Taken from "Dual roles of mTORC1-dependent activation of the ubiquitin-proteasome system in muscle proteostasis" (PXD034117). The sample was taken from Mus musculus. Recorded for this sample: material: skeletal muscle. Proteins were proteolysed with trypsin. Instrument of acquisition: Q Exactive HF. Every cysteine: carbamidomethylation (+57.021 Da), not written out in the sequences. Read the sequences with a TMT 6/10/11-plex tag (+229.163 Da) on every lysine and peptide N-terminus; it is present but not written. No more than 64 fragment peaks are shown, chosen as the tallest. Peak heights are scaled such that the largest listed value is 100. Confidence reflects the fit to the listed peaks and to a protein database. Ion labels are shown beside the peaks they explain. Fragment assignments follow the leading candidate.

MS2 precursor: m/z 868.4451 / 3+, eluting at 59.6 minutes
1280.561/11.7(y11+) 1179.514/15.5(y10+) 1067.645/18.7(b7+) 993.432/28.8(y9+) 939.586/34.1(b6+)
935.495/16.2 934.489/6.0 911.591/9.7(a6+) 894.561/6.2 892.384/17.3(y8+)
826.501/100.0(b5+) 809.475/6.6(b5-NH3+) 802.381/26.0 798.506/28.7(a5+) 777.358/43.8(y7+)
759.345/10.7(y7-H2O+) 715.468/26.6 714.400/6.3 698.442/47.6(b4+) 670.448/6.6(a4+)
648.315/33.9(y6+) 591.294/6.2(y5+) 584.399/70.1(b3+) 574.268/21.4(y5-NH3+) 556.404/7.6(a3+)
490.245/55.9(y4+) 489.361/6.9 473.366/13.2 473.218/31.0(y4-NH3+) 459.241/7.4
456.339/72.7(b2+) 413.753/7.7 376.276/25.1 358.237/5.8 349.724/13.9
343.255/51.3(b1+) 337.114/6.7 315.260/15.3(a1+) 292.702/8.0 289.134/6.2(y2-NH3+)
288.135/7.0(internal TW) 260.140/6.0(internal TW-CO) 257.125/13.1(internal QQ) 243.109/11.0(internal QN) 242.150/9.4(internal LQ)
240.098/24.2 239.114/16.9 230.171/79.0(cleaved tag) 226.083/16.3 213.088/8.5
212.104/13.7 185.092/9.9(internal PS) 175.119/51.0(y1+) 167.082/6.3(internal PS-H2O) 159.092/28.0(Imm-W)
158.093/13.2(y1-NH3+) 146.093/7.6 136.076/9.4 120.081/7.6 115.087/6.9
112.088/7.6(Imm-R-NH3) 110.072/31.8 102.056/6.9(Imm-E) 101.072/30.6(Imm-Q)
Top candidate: LLQNQIQQQTWTDEGTPSMR (99%)
Intensity explained: 76%
Backbone bonds with an ion: 16 of 19
Organism: Mus musculus
Measured neutral mass: 2602.313 Da
Order not fixed by the main ion series: P17-M19